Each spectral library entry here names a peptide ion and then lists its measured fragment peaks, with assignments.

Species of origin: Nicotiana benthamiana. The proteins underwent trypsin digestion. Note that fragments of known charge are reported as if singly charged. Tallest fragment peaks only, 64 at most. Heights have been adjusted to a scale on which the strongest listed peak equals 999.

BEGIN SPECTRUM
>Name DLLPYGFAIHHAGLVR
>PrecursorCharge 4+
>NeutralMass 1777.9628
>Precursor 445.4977
# m/z (Th),intensity,Ion
630.356,999,
120.081,807,F immonium
233.164,477,
743.440,343,
501.314,241,
360.029,175,
201.123,123,a2
261.160,119,
652.388,112,y6
175.119,108,y1
789.447,104,y7
1177.658,68,y11
1340.721,68,y12
342.018,66,
612.346,60,
359.028,58,
515.329,56,y5
110.071,55,H immonium
288.203,48,
229.118,45,b2
233.129,42,
613.334,42,
387.271,41,y3
136.076,36,Y immonium
112.076,33,
1437.771,33,y13
430.089,27,
271.176,27,
149.045,24,
341.018,22,
343.161,22,
243.134,21,
973.568,21,y9
215.139,20,
902.532,20,y8
641.324,18,b6-18
638.331,18,
244.093,15,
276.134,15,int. GFA
129.102,15,
484.287,15,
147.112,14,
169.086,13,
167.055,13,
1120.637,12,y10
325.150,12,
261.124,12,
845.487,11,
102.055,11,
751.414,11,
368.159,10,int. YGF
END SPECTRUM
Match confidence: 0.95

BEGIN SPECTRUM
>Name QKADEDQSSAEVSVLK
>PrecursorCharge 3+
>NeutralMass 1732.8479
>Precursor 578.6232
# m/z (Th),intensity,Ion
185.128,999,
706.350,804,
777.388,734,
503.246,628,
745.445,556,y7
832.477,531,y8
919.508,482,y9
309.155,441,
256.165,436,
474.266,429,
398.203,404,
674.408,393,y6
356.068,374,
1119.522,372,
177.087,354,
129.102,344,y1-18
157.133,342,
882.430,314,
380.192,311,
886.397,310,
788.388,304,
545.365,300,y5
928.472,300,
561.252,298,
446.297,293,y4
717.349,288,
175.119,269,
101.071,266,a1
173.092,263,
147.113,250,y1
653.362,248,
226.118,246,
176.020,240,
327.165,211,
687.293,207,b6
635.349,205,
355.069,203,
900.441,203,
670.270,200,b6-17
485.236,197,
128.107,192,
260.197,186,y2
593.287,185,
143.118,185,
159.076,184,
961.508,179,
724.361,167,
270.145,164,
106.050,161,
574.282,155,
136.076,154,
582.324,151,
901.464,146,
878.471,135,
102.055,134,E immonium
552.275,130,
455.036,128,
473.214,122,
120.081,122,b2-18^2
885.391,121,
155.081,120,
369.175,119,
589.294,118,
798.324,117,b7-17
END SPECTRUM
Match confidence: 0.99

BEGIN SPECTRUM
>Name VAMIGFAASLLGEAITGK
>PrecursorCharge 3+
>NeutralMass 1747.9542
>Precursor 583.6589
# m/z (Th),intensity,Ion
675.366,999,y7
788.450,461,y8
305.182,271,y3
830.421,226,b9-18
171.113,163,b2
302.153,139,b3
690.365,120,b7
489.303,113,y5
988.565,106,y10
143.118,104,a2
618.345,90,y6
619.327,85,b6
258.108,79,int. GEA
104.053,70,M immonium
418.266,70,y4
901.534,67,y9
761.401,64,b8
848.434,63,b9
204.134,63,y2
1059.605,59,y11
217.136,49,
257.132,48,
120.081,44,F immonium
759.384,43,
472.260,43,b5
173.128,39,
276.135,37,int. GFA
415.236,35,b4
1130.634,34,y12
123.080,32,
529.275,31,
943.510,31,b10-18
147.112,30,y1
371.194,28,int. LGEA
201.123,26,y4-17^2
387.242,24,a4
129.102,24,y1-18
660.318,24,
657.357,24,y7-18
484.260,23,
520.259,23,
577.280,23,
199.180,23,
506.244,22,
591.294,22,
184.074,21,
347.171,21,int. GFAA
212.104,19,
187.071,17,int. GE
1334.730,17,y14
287.173,16,y3-18
597.342,16,
642.358,15,
343.198,15,int. AASL
454.230,14,
205.097,14,int. GF
186.124,14,y2-18
177.103,13,int. GF-28
541.280,13,
113.060,13,
434.204,13,
157.134,13,
735.349,13,
102.055,13,E immonium
END SPECTRUM
Match confidence: 0.99